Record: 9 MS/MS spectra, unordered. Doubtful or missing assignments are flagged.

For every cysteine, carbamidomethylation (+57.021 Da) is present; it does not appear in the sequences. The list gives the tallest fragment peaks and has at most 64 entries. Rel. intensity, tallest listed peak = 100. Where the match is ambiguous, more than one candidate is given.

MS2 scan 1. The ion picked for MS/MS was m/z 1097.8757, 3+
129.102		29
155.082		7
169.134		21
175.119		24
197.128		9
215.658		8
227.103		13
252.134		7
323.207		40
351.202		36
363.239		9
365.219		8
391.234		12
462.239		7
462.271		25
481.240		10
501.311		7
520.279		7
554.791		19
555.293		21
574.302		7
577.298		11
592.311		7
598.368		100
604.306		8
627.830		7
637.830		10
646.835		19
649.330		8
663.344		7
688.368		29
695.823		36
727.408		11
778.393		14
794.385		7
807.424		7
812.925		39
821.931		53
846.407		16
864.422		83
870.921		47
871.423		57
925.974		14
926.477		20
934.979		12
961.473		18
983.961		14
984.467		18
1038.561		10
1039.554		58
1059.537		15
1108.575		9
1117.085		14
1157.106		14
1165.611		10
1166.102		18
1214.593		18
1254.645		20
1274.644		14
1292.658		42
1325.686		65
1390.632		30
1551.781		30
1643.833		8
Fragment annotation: none made
Match: no peptide assigned

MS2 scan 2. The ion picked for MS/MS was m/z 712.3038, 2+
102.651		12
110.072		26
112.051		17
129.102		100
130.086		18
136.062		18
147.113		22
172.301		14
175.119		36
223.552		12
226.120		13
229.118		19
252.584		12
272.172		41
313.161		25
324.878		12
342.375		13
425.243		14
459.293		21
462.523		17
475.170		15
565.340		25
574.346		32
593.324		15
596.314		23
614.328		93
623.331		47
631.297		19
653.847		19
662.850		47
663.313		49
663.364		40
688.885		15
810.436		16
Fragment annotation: none made
Match: no confident match

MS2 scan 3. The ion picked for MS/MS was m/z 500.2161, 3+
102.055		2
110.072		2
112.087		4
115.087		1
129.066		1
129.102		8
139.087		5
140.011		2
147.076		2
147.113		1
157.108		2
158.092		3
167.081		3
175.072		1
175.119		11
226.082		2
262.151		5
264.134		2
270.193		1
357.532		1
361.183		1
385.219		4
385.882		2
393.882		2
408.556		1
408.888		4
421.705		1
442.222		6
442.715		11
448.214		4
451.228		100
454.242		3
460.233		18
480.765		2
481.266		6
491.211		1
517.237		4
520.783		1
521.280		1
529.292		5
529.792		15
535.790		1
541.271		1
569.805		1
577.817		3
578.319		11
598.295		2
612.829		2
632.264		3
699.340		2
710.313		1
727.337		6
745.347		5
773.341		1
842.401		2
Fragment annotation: none made
Match: unassigned

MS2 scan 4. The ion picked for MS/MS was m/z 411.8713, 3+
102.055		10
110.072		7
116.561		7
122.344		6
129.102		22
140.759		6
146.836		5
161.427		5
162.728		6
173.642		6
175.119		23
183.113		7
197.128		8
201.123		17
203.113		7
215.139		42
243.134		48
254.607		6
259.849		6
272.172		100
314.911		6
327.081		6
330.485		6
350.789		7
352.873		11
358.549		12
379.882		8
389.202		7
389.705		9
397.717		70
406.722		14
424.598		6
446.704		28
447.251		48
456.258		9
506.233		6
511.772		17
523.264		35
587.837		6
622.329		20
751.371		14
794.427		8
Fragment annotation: none made
Match: no peptide assigned

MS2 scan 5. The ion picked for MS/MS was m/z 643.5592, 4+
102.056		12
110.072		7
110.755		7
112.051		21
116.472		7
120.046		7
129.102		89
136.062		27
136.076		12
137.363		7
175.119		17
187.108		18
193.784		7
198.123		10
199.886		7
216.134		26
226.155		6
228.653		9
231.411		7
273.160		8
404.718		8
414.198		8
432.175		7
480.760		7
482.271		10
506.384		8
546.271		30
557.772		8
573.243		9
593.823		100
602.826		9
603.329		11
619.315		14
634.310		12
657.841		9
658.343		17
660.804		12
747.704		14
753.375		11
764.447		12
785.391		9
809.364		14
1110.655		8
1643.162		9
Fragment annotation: none made
Match: unknown

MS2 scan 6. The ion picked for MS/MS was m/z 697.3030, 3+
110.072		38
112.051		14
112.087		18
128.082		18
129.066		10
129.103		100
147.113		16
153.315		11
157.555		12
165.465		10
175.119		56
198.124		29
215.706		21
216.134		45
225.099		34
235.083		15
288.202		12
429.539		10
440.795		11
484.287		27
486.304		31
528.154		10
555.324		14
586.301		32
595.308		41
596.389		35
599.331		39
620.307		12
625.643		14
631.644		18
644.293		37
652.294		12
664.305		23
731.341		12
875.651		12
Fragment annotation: none made
Match: unknown

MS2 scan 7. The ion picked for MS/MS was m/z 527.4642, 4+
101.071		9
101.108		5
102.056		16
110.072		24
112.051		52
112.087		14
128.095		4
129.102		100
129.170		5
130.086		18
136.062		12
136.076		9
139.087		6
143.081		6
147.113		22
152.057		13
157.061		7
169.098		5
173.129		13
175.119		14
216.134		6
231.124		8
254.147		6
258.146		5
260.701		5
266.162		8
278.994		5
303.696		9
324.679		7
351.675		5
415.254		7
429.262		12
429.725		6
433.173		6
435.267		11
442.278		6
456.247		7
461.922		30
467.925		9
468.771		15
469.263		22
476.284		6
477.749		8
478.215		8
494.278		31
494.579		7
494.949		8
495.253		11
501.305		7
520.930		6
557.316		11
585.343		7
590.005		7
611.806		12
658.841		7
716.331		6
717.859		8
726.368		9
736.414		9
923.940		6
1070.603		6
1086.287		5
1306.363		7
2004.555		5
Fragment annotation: none made
Match: no peptide assigned

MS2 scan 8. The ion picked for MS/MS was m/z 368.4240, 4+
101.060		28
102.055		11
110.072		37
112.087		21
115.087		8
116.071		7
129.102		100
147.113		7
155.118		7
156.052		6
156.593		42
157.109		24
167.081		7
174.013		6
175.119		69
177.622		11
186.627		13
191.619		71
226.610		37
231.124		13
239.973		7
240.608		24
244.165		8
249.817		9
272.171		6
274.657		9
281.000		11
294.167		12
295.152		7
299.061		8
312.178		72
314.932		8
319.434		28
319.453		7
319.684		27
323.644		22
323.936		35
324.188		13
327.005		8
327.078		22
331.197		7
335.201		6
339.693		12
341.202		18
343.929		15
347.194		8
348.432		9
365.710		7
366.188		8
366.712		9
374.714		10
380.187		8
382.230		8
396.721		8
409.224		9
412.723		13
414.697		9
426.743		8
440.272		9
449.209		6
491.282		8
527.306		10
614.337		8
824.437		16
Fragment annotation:
  110.072 immonium H
  112.087 immonium R-17
  156.593 y2(2+)
  157.109 b2(2+)
  175.119 y1
  191.619 b3-98(2+)
  240.608 b3(2+)
  294.167 y2-18
  295.152 y2-17
  312.178 y2
  323.644 b5-98(2+)
  343.929 precursor-98(4+)
  380.187 b6-98(2+)
  382.230 b3-98
  440.272 y3
  527.306 y4
  614.337 y5
Match: RRS(+79.97)PS(+79.97)LSSKHR (confidence 0.98)

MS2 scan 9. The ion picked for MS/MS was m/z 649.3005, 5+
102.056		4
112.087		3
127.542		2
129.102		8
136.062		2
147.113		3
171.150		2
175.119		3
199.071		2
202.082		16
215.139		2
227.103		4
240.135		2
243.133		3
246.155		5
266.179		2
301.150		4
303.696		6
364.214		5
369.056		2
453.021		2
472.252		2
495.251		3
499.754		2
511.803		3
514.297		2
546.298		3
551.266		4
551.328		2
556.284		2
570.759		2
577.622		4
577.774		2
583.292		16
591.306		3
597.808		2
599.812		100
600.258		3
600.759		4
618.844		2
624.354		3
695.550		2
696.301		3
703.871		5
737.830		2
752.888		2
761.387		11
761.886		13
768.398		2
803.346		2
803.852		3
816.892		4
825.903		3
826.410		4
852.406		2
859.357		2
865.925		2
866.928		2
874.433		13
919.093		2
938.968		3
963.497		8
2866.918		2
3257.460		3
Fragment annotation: none made
Match: not identified

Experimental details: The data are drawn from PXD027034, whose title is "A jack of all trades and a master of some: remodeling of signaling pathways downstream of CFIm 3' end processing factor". The sample was prepared from Homo sapiens. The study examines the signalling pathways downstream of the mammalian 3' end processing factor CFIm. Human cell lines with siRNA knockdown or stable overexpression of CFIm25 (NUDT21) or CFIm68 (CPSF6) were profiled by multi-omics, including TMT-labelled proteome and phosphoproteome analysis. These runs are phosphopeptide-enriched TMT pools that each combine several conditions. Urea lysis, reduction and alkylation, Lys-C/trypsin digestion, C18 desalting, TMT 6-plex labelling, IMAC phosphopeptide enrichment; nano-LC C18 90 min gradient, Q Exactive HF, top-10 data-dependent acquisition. Which instrument? Q Exactive HF.